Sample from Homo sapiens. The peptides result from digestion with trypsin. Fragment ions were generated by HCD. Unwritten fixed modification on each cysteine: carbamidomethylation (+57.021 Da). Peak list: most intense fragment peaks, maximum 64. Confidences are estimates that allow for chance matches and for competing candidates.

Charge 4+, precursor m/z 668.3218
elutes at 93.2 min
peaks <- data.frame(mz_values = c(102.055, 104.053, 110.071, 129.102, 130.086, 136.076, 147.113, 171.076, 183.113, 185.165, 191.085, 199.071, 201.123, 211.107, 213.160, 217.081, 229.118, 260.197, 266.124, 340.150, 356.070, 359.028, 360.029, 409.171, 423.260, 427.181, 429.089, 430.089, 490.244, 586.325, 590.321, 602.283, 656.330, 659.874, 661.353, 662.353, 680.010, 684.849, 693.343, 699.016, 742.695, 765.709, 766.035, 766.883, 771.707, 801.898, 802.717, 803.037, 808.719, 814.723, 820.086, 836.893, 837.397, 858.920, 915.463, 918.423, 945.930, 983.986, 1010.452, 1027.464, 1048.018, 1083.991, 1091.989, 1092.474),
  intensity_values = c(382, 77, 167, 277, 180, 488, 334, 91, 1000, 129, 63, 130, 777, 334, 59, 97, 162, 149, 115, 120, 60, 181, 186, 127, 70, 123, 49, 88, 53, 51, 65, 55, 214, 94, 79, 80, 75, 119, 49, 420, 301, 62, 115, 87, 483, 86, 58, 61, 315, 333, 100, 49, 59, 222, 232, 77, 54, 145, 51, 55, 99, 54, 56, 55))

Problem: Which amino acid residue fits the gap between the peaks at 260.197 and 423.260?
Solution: They sit 163.063 apart, and that matches tyrosine (Y) (residue mass 163.063).

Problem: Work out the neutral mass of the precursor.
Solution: 2669.258 Da = 4 × (m/z − 1.00728).

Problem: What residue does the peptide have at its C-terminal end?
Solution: K, that is, lysine.

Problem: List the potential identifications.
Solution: EVESMGAHLNAYSTREHTAYYIK (near certain, 99%)

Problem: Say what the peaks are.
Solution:
102.055,a1
104.053,immonium M
110.071,immonium H
129.102,y1-H2O
130.086,y1-NH3
136.076,immonium Y
147.113,y1
199.071,internal ES-H2O
201.123,a2
211.107,b2-H2O
217.081,internal ES
229.118,b2
260.197,y2
266.124,internal GAH
340.150,b3-H2O
423.260,y3
427.181,b4-H2O
586.325,y4
656.330,y16^3
680.010,y17^3
684.849,y11^2
699.016,y18^3
742.695,y19^3
771.707,y20^3
801.898,y13^2
814.723,y21^3
858.920,y14^2
915.463,y15^2
983.986,y16^2
1048.018,y18^2

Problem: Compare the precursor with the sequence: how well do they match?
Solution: The theoretical m/z is 668.3209, which gives an error of +1.4 ppm.

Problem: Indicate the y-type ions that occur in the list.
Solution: y1, y2, y3, y4, y11, y13, y14, y15, y16, y17, y18, y19, y20 and y21.

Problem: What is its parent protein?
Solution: Cytochrome b-c1 complex subunit 1, mitochondrial (UQCRC1, P31930), residues 112 to 134.